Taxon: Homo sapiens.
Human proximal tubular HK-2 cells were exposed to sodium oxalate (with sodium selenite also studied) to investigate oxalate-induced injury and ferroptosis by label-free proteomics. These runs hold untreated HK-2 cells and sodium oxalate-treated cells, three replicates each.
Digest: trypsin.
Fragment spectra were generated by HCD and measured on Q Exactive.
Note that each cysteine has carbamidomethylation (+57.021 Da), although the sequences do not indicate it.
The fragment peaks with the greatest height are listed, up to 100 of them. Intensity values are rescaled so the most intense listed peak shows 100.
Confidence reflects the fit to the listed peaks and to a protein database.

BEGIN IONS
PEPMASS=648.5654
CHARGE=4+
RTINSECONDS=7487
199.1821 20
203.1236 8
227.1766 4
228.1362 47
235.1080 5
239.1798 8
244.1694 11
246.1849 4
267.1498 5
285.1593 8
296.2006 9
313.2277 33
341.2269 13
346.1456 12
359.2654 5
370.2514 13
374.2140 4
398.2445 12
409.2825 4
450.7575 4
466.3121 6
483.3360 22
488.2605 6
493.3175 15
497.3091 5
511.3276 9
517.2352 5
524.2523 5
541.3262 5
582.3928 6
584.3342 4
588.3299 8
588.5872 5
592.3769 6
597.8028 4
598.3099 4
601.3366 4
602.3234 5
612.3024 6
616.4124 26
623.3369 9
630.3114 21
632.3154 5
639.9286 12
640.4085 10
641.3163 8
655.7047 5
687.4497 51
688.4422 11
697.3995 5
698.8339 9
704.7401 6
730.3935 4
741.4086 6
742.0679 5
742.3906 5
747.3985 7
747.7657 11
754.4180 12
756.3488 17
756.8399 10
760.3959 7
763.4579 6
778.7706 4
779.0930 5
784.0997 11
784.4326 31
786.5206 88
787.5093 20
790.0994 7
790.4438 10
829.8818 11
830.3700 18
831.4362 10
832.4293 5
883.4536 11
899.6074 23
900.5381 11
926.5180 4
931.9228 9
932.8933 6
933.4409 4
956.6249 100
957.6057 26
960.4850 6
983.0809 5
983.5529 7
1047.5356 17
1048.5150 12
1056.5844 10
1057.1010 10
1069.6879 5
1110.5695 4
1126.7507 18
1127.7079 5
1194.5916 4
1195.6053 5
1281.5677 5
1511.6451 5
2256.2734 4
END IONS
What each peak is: y5+ = 623.34; y6+ = 760.40; y7+ = 831.44; y8+ = 960.49; y9+ = 1047.54; y9++ = 524.25; y10+ = 1194.59; y10++ = 597.80; y11++ = 641.32; y12++ = 698.83; y13+ = 1511.65; y13++ = 756.35; y14++ = 829.88; y16++ = 931.92; b5+ = 517.24; b6+ = 630.31; y6-H2O+ = 742.39; y11-H2O++ = 632.32; b6-H2O+ = 612.30; a6+ = 602.32; y10++ isotope = 598.31; y10+ isotope = 1195.61
Candidates:
#1 DKDASIVGFFDDSFSEAHSEFLK (90%)
Modified residues: none
Chemical formula: C117H167N27O40
Mass error: +17.8 ppm
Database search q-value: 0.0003
Protein: Protein disulfide-isomerase A3 (PDIA3, P30101)
Protein positions: 151-173
Observed mass: 2590.232 Da
Termini: one end was not made by the enzyme
Order not fixed by the main ion series: D1-S5, G8-F9, S19-K23